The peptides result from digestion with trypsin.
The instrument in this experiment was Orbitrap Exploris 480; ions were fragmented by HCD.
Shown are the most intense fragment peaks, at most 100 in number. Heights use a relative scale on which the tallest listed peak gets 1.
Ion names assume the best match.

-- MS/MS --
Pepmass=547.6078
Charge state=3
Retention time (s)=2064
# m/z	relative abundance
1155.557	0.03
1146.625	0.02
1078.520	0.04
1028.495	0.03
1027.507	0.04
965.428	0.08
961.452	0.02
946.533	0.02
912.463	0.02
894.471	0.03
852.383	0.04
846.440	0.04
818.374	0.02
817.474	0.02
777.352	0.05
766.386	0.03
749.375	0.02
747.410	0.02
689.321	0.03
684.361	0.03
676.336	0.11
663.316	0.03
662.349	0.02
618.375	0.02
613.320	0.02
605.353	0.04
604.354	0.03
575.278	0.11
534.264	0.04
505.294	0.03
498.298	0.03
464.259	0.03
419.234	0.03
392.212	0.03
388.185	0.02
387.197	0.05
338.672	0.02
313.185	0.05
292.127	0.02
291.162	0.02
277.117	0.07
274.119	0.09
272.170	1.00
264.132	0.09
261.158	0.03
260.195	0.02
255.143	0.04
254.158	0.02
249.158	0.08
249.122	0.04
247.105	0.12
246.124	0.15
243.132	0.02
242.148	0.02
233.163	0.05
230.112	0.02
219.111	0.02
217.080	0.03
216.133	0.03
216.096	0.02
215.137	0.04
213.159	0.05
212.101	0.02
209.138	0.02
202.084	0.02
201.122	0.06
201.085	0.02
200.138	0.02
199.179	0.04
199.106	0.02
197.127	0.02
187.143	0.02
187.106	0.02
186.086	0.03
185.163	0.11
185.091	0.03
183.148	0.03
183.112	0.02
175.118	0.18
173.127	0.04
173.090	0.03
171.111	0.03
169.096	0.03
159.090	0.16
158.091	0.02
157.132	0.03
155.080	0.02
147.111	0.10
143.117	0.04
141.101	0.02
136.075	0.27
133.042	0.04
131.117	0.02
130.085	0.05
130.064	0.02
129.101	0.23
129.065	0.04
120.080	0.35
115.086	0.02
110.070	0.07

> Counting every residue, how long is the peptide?
Its length is 13 residues.

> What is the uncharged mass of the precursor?
Take the m/z, subtract 1.00728, multiply what remains by 3, and you get 1639.802 Da.

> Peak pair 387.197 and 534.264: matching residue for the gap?
For a gap of 147.067, the match is phenylalanine (F), with residue mass 147.068.

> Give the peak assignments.
120.080: Imm-F
136.075: Imm-Y
158.091: y1-NH3
175.118: y1
185.091: int PS
212.101: int NP
216.133: int SK
233.163: int LF-CO
249.122: int FE-CO
254.158: y2-H2O
255.143: y2-NH3
261.158: int LF
264.132: a2
272.170: y2
274.119: b2-H2O
277.117: int FE
292.127: b2
313.185: int PSK
387.197: y3
388.185: b3-NH3
534.264: y4
575.278: int PSKFD
777.352: b6-H2O
846.440: y7

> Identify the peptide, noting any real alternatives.
QYLFENPSKFDPR 0.99

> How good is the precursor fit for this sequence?
Error +1.3 ppm vs. calculated m/z 547.6071.

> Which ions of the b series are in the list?
b2.